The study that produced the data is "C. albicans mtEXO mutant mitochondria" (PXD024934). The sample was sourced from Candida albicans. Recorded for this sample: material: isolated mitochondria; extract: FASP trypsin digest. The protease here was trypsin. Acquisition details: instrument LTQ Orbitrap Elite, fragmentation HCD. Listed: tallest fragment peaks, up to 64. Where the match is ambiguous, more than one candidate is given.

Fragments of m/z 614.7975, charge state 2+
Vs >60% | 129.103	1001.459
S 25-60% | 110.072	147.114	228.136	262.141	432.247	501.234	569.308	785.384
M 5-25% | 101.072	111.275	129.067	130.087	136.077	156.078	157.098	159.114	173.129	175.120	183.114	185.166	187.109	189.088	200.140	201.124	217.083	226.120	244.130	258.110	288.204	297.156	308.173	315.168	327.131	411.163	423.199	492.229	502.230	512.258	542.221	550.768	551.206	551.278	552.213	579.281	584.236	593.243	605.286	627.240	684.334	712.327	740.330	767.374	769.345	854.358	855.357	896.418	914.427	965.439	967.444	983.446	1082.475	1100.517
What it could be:
* AGVSETDHGIDK	very high
Molecular formula: C50H81N15O21
Mass error: +5.9 ppm
Bond coverage: 10 of 11
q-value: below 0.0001
Protein's organism: Candida albicans
Matched peaks:
101.072  a2
110.072  Imm-H
129.067  b2
129.103  y1-H2O
130.087  y1-NH3
147.114  y1
157.098  GV internal
159.114  VS-CO internal
187.109  VS internal
189.088  SE-CO internal
200.140  a3
217.083  SE internal
228.136  b3
244.130  y2-H2O
262.141  y2
297.156  b4-H2O
308.173  HGI internal
315.168  b4
411.163  TDHG internal
423.199  DHGI internal
432.247  y4
492.229  y9-H2O²⁺
501.234  y9²⁺
550.768  y10²⁺
569.308  y5
579.281  y11²⁺
684.334  y6
767.374  y7-H2O
785.384  y7
896.418  y8-H2O
914.427  y8
983.446  y9-H2O
1001.459  y9
1082.475  b11